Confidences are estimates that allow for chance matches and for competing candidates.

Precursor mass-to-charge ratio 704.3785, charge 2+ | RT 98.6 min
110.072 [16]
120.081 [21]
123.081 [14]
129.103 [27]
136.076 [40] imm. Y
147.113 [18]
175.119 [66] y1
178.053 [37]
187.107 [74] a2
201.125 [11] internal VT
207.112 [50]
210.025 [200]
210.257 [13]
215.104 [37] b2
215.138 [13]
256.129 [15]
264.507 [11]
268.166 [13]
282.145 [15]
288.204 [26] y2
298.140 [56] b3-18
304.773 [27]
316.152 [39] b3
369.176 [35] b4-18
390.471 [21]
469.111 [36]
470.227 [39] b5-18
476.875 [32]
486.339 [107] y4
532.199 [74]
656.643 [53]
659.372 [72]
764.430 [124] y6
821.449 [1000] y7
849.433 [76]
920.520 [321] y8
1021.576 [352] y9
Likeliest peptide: DVTATVGYDVVLR, probability 99%
Elemental formula: C62H102N16O21 | Calculated mass: 1406.7405 Da | Precursor mass error: +1.4 ppm | Cleavages seen: 9 of 12 | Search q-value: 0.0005 | From protein: Uncharacterized protein (CHLRE_10g424450v5, A8ICB0) | Protein's organism: Chlamydomonas reinhardtii

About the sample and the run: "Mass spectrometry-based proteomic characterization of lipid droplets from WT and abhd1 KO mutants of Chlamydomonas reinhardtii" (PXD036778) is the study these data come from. Sample origin: Chlamydomonas reinhardtii. Sample details: material: isolated lipid droplets; treatment: nitrogen starvation; genotype: abhd1-2 knockout. Digest: trypsin. The mass spectrometer was Q Exactive HF.